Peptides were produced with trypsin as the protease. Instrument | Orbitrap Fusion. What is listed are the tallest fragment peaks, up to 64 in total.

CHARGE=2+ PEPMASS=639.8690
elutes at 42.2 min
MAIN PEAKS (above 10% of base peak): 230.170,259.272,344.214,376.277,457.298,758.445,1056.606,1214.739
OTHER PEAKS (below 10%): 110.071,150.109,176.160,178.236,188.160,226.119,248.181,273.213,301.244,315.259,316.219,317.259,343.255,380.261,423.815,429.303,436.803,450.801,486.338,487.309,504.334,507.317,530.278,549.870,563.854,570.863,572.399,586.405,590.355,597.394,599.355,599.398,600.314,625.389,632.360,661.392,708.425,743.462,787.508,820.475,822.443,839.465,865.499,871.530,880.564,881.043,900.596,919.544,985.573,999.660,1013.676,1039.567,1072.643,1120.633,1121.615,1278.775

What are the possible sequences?
[TMT6plex]-NLPAM[Oxidation]MK[TMT6plex] (highly likely, 95%)

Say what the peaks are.
230.170 = intact tag | 316.219 = a1 | 344.214 = b1 | 376.277 = y1 | 429.303 = a2 | 457.298 = b2 | 507.317 = y2 | 590.355 = y3-CH4SO | 597.394 = a4 | 625.389 = b4 | 661.392 = y4-CH4SO | 708.425 = b5-CH4SO | 758.445 = y5-CH4SO | 822.443 = y5 | 839.465 = b6-CH4SO | 871.530 = y6-CH4SO